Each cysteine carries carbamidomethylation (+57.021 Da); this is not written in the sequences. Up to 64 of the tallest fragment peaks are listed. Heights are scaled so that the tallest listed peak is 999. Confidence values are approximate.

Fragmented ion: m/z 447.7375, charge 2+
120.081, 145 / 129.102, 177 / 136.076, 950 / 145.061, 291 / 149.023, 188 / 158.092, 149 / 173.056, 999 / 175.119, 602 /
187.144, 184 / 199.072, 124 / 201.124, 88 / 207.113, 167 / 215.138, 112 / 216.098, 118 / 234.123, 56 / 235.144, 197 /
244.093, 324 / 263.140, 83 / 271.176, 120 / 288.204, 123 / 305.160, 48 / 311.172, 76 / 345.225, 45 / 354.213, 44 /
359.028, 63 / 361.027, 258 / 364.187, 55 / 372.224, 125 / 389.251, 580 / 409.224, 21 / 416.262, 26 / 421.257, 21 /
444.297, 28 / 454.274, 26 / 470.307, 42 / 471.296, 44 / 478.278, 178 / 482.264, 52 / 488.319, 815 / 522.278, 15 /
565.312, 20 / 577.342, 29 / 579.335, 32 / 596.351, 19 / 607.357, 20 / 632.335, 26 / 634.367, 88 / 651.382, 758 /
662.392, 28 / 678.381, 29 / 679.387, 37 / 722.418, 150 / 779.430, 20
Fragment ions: 175.119 (y1+), 288.204 (y2+), 488.319 (y4+), 651.382 (y5+), 244.093 (b2+), 158.092 (y1-NH3+), 271.176 (y2-NH3+), 470.307 (y4-H2O+), 471.296 (y4-NH3+), 216.098 (a2+), 201.124 (int SL), 364.187 (int YSL), 136.076 (immonium Y)
Putative peptide: ENYSLLR (confidence 0.55)

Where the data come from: The biological material was derived from Mus musculus. Conditions of this sample: material: small intestine-derived extracellular vesicles; treatment: high-fat diet; extract: ultracentrifugation and sucrose cushion EV pellet. The protease here was trypsin. Run on Q Exactive HF.